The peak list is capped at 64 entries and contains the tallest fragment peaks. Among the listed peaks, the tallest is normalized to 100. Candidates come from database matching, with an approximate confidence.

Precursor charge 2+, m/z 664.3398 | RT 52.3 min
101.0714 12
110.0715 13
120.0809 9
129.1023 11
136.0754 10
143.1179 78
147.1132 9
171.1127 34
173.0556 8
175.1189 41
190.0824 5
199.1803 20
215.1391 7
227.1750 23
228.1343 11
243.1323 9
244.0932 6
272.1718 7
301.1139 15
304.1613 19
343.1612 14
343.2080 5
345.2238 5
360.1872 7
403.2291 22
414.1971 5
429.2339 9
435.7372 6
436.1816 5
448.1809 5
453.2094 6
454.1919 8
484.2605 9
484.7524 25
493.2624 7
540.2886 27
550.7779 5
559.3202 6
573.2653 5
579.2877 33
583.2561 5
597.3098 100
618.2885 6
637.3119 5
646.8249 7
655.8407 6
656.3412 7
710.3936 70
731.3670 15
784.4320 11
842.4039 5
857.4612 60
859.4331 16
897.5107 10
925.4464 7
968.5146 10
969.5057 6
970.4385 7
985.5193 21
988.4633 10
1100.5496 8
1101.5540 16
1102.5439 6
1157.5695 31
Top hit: GLGDQFLGHVER, 99%
Chemical formula: C58H90N18O18; Precursor error: -2.3 ppm; Explained intensity: 73%; Bond coverage: 10 of 11; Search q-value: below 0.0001; Protein match: GTPase Obg (obg, A1B9C8); Location: 225-236; Measured neutral mass: 1326.665 Da; Residues whose order the peaks leave open: G1-L2
Assignments: 597.31 y5 | 143.12 a2 | 710.39 y6 | 857.46 y7 | 175.12 y1 | 171.11 b2 | 579.29 y10(2+) | 1157.57 y10 | 540.29 y4 | 484.75 y8-NH3(2+) | 403.23 y3 | 985.52 y8 | 304.16 y2 | 301.11 internal GDQ | 731.37 b7 | 343.16 b4 | 110.07 imm H | 101.07 imm Q | 228.13 b3 | 120.08 imm F | 484.26 y8-H2O(2+) | 429.23 y7(2+) | 454.19 b5-NH3 | 1100.55 y9 | 173.06 internal GD | 925.45 b9 | 493.26 y8(2+) | 244.09 internal DQ | 618.29 b6 | 453.21 b5-H2O | 448.18 internal GDQF | 550.78 y9(2+) | 414.20 internal LGDQ

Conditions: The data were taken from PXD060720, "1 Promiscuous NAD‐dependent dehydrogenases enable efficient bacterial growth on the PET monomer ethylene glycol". The sample was taken from Paracoccus denitrificans SD1. Recorded for this sample: material: cells. The sample was digested using trypsin. Fragmentation: HCD; instrument: Orbitrap Exploris 480.